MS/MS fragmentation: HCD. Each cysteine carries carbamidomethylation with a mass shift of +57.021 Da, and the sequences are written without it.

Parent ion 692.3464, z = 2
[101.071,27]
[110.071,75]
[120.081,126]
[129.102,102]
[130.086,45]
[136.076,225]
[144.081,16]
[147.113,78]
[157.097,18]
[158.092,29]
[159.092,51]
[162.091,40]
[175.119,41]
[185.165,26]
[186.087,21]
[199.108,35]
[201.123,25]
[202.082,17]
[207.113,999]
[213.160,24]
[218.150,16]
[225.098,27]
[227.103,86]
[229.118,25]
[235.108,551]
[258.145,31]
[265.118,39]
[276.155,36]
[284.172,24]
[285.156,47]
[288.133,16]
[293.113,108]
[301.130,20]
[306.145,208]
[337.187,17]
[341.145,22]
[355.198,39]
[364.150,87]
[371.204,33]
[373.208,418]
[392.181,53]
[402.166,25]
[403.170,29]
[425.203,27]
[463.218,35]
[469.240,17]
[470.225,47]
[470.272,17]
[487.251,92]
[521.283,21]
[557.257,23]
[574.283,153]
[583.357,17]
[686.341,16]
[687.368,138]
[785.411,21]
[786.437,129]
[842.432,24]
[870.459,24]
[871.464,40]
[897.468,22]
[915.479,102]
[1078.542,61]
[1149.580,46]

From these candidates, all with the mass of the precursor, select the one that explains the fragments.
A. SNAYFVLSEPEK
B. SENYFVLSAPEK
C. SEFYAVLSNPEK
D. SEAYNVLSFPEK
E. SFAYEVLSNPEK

E, i.e. SFAYEVLSNPEK. b and y ions matched to peaks: 4 for A, 3 for B, 8 for C, 3 for D and 12 for E.

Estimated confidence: confident, 99%
Annotated peaks: 120.081 immonium F, 129.102 y1-H2O, 130.086 y1-NH3, 136.076 immonium Y, 147.113 y1, 185.165 VL-CO internal, 199.108 PE-CO internal, 201.123 LS internal, 202.082 SN internal, 207.113 a2, 213.160 VL internal, 227.103 PE internal, 229.118 EV internal, 235.108 b2, 258.145 y2-H2O, 265.118 YE-CO internal, 276.155 y2, 288.133 b3-H2O, 293.113 YE internal, 306.145 b3, 341.145 NPE internal, 355.198 y3-H2O, 364.150 AYE internal, 373.208 y3, 392.181 YEV internal, 463.218 AYEV internal, 469.240 y4-H2O, 470.225 y4-NH3, 487.251 y4, 557.257 y5-NH3, 574.283 y5, 687.368 y6, 786.437 y7, 897.468 y8-H2O, 915.479 y8, 1078.542 y9, 1149.580 y10